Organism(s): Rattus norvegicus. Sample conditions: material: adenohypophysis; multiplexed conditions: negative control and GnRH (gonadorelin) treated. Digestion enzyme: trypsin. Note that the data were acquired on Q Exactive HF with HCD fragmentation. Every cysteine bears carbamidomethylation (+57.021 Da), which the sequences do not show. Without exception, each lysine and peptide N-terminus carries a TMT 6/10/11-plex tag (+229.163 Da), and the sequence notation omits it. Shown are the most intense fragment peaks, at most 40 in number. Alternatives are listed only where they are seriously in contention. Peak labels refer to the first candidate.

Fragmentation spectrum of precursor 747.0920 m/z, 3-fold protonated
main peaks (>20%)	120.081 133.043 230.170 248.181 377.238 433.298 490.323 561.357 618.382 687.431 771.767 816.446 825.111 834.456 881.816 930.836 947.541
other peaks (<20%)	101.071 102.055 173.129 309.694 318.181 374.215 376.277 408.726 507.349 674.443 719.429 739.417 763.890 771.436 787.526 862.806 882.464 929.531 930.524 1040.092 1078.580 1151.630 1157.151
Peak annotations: y1 +K = 376.277; y7 = 1151.630; b3 +QIF = 618.382; b4 +T = 719.429; imm. Q = 101.071; imm. F = 120.081; tag ion = 230.170
Putative IDs:
1. QIFTLQQQLQDYQK, weak, 60%
2. PDRGPAAEGRAAEISVGK, very weak, 10%
The evidence is split between these peptides.